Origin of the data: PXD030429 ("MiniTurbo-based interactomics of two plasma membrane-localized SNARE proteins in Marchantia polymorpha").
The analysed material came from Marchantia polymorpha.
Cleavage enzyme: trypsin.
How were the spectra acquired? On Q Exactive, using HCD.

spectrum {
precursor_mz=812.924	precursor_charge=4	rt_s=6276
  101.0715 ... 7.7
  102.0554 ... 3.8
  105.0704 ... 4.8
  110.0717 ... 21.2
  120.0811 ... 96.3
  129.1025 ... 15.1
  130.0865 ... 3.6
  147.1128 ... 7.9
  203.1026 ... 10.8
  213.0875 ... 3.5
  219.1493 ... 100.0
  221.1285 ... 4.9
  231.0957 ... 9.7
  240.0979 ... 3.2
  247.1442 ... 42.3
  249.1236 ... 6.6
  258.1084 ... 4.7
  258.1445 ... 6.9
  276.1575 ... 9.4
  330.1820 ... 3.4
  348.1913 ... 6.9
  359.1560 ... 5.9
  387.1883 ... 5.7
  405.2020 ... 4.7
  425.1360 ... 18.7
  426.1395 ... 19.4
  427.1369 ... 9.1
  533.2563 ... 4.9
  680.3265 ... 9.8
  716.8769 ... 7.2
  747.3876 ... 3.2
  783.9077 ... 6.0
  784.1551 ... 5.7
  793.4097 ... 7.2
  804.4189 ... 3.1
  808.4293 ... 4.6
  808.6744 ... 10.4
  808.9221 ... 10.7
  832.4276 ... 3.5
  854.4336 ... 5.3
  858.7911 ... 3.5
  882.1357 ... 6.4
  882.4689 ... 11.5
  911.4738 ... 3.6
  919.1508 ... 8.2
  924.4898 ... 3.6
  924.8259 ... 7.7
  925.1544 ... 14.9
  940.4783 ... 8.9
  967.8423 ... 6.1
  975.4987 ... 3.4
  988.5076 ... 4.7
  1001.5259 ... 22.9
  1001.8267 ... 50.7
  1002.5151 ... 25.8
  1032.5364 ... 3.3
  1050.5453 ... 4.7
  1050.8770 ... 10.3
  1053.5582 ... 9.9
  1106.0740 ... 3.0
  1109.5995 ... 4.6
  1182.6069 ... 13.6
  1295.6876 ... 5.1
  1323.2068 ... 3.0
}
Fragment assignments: 101.0715 [imm. Q] | 102.0554 [imm. E] | 110.0717 [imm. H] | 120.0811 [imm. F] | 129.1025 [y1-H2O+] | 130.0865 [y1-NH3+] | 147.1128 [y1+] | 203.1026 [y3++] | 213.0875 [internal TE-H2O] | 219.1493 [a2+] | 221.1285 [internal FT-CO] | 231.0957 [internal TE] | 240.0979 [internal EQ-H2O] | 247.1442 [b2+] | 249.1236 [internal FT] | 258.1084 [internal EQ] | 258.1445 [y2-H2O+] | 276.1575 [y2+] | 330.1820 [b3-H2O+] | 348.1913 [b3+] | 359.1560 [internal TEQ] | 387.1883 [y3-H2O+] | 405.2020 [y3+] | 533.2563 [y4+] | 680.3265 [y5+] | 716.8769 [y11++] | 793.4097 [y6+] | 808.4293 [parent-H2O++++] | 808.6744 [parent-NH3++++] | 808.9221 [parent-NH3++++ M+1] | 882.1357 [y22+++] | 882.4689 [y22+++ M+1] | 924.8259 [y23+++] | 925.1544 [y23+++ M+1] | 940.4783 [y7+] | 967.8423 [y24+++] | 988.5076 [y16++] | 1001.5259 [y25+++] | 1050.5453 [y26+++] | 1050.8770 [y26+++ M+1] | 1053.5582 [y8+] | 1182.6069 [y9+] | 1295.6876 [y10+]
Candidates, best first:
#1 VFTEQAENLLKEAITEHIELFLFQEEK [99%]
Elemental formula: C149H230N34O47 | Calculated mass: 3247.6653 Da | Intensity explained: 75% | Backbone bonds with an ion: 17 of 26 | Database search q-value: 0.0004 | Observed mass: 3247.667 Da | Residues whose order the peaks leave open: A6-K11, E12-E16